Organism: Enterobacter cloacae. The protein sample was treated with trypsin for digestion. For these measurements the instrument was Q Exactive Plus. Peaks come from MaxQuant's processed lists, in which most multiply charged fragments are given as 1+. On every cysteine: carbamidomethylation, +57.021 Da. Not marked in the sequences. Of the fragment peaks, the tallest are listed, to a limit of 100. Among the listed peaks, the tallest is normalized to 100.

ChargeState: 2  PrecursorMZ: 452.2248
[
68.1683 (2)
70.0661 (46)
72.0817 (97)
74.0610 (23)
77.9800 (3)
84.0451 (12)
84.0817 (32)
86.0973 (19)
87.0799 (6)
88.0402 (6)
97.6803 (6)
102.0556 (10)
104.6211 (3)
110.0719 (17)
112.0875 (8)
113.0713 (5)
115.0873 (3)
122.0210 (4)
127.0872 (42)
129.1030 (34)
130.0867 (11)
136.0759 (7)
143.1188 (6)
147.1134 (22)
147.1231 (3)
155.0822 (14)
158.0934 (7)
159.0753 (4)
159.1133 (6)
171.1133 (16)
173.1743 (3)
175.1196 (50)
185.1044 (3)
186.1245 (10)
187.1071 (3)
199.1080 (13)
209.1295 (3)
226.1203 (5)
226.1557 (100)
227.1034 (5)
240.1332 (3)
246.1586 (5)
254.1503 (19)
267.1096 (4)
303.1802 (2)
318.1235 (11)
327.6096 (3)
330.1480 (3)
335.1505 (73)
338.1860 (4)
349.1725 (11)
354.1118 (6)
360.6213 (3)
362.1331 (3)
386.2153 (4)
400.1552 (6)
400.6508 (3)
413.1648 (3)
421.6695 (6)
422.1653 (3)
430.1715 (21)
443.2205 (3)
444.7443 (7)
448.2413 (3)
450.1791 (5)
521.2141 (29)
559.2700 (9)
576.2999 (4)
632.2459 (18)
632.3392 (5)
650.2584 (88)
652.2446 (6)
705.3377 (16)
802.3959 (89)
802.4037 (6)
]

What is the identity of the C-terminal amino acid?
K, that is, lysine.

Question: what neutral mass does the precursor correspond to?
The expression (m/z − 1.00728) × 2 evaluates to 902.435 Da.

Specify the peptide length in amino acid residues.
Residues: 8.

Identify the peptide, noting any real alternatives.
TPEQVSDK (99%)

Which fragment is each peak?
immonium P = 70.0661 | immonium V = 72.0817 | a1 = 74.0610 | immonium E-H2O = 84.0451 | immonium K-NH3 = 84.0817 | immonium D = 88.0402 | immonium E = 102.0556 | y1-H2O = 129.1030 | y1-NH3 = 130.0867 | y1 = 147.1134 | a2 = 171.1133 | b2 = 199.1080 | y3 = 349.1725 | p-H2O 2+ = 443.2205 | y4 = 448.2413 | y5-NH3 = 559.2700 | y5 = 576.2999 | y6 = 705.3377 | y7 = 802.3959

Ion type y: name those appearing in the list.
y1, y3, y4, y5, y6 and y7.

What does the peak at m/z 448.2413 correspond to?
The peak at m/z 448.2413 belongs to y4, i.e. the last 4 residues (VSDK), charge 1+.

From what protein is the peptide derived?
LacI family transcriptional regulator (TUM16652_16600, A0ABD0BUQ1), residues 35 to 42; the same sequence is also encoded elsewhere (other genes: 7).